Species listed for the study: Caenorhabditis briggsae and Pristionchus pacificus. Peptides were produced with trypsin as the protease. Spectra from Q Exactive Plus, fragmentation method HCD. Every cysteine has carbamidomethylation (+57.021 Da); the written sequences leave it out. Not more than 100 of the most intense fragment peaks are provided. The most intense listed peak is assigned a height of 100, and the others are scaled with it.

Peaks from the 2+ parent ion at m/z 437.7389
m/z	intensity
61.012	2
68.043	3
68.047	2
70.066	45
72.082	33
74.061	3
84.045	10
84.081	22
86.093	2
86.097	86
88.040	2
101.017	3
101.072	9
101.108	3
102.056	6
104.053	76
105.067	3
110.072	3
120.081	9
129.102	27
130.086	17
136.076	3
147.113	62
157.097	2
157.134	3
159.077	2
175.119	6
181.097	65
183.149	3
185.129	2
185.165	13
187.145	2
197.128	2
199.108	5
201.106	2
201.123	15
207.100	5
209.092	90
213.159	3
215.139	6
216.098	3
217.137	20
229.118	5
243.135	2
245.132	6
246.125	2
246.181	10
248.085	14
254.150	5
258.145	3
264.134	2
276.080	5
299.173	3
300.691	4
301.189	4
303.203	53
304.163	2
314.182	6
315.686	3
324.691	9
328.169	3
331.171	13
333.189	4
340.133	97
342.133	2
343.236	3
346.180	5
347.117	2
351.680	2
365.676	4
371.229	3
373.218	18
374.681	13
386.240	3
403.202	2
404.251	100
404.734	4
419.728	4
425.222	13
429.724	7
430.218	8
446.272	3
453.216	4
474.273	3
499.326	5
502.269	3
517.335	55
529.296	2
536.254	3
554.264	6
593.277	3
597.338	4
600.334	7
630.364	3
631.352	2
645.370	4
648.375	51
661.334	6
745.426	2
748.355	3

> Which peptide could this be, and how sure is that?
EPMLTGVK (0.99)

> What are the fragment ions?
- Imm-P, 70.066
- Imm-V, 72.082
- Imm-T, 74.061
- Imm-E-H2O, 84.045
- Imm-K-NH3, 84.081
- Imm-L/I, 86.097
- Imm-K, 101.108
- a1, 102.056
- Imm-M, 104.053
- y1-H2O, 129.102
- y1-NH3, 130.086
- y1, 147.113
- GV internal, 157.097
- TG internal, 159.077
- LT-CO internal, 187.145
- LT-H2O internal, 197.128
- a2, 199.108
- b2-H2O, 209.092
- LT internal, 215.139
- ML-CO internal, 217.137
- ML internal, 245.132
- y2, 246.181
- TGV internal, 258.145
- y3, 303.203
- y6-H2O(2+), 315.686
- y6(2+), 324.691
- MLT-H2O internal, 328.169
- b3-H2O, 340.133
- MLT internal, 346.180
- LTGV internal, 371.229
- y7(2+), 373.218
- y4-H2O, 386.240
- MLTG internal, 403.202
- y4, 404.251
- b4-H2O, 453.216
- y5-H2O, 499.326
- y5, 517.335
- b5-H2O, 554.264
- y6-H2O, 630.364
- y6-NH3, 631.352
- y6, 648.375
- y7, 745.426